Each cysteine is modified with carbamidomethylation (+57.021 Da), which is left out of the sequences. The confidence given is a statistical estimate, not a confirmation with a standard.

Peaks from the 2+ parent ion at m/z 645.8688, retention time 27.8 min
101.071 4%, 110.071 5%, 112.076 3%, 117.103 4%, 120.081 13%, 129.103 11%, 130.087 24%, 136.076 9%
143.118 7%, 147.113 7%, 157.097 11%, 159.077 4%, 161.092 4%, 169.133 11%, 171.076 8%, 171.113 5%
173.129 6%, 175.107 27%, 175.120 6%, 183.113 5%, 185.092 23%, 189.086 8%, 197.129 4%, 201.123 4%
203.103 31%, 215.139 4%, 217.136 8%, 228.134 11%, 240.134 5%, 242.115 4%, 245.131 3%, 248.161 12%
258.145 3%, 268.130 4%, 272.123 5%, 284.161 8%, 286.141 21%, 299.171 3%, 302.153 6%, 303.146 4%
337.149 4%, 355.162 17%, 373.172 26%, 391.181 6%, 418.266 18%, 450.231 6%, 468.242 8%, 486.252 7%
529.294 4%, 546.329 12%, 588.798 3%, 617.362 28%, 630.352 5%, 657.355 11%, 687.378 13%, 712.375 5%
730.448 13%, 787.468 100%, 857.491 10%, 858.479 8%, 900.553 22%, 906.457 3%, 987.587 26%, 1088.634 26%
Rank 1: TTTSIGLAQGLTK 0.99
Mods: none | Chemical formula: C55H99N15O20 | Calculated monoisotopic mass: 1289.7191 Da | Mass error: +3.1 ppm | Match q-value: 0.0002 | Protein: Formate--tetrahydrofolate ligase (fhs, B0MJ48) | Position in protein: 72-84 | Measured neutral mass: 1289.723 Da
Peak annotations: {"y1": 147.113, "y2": 248.161, "y4": 418.266, "y5": 546.329, "y6": 617.362, "y7": 730.448, "y8": 787.468, "y9": 900.553, "y10": 987.587, "y11": 1088.634, "b2": 203.103, "b4": 391.181, "y1-H2O": 129.103, "y1-NH3": 130.087, "y5-NH3": 529.294, "b2-H2O": 185.092, "b3-H2O": 286.141, "b4-H2O": 373.172, "b5-H2O": 486.252, "a2": 175.107, "internal IG-CO": 143.118, "internal TS-CO": 161.092, "internal TS-H2O": 171.076, "internal IG": 171.113, "internal SI-CO": 173.129, "internal SI-H2O": 183.113, "internal TS": 189.086, "internal LT-H2O": 197.129, "internal SI": 201.123, "internal LT": 215.139, "internal SIG-H2O": 240.134, "internal SIG": 258.145, "internal QGL": 299.171, "Imm-Q": 101.071}

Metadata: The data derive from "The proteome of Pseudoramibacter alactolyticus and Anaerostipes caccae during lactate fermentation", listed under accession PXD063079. Species listed for the study: Anaerostipes caccae and Pseudoramibacter alactolyticus. Experimental condition: material: cells; time: mid-exponential phase. Protein digestion was performed with trypsin. Note that the data were acquired on Q Exactive with HCD fragmentation.